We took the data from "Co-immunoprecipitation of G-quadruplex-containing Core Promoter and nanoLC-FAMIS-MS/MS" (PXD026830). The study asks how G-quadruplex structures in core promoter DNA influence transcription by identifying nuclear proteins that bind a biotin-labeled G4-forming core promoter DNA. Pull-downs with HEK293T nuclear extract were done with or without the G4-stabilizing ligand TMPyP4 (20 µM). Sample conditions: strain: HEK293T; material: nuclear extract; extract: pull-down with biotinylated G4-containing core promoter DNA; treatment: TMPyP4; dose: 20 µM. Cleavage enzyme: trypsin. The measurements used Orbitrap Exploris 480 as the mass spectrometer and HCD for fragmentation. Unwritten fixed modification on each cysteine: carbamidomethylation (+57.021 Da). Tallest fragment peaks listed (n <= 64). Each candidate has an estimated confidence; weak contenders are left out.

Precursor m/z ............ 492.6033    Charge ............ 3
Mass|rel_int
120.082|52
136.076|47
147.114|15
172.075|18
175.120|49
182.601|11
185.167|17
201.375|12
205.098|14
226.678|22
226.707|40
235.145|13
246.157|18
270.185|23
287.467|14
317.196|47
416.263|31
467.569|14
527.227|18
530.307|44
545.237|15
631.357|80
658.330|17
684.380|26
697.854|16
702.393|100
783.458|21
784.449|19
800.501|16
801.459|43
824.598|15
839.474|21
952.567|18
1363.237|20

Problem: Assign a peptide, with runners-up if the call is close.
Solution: NGSFGVLVATNVAAR (near certain)

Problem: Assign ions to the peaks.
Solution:
175.12,y1
246.16,y2
317.20,y3
416.26,y4
530.31,y5
631.36,y6
702.39,y7
801.46,y8
172.08,b2
684.38,y7-H2O
783.46,y8-H2O
545.24,b6-NH3
658.33,b7-NH3
205.10,int. FG
270.19,int. GVL
120.08,imm(F)

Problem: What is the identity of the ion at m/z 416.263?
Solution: That peak, m/z 416.263, is y4: the last 4 residues (VAAR), charge 1+.

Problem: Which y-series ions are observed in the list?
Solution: y1, y2, y3, y4, y5, y6, y7 and y8.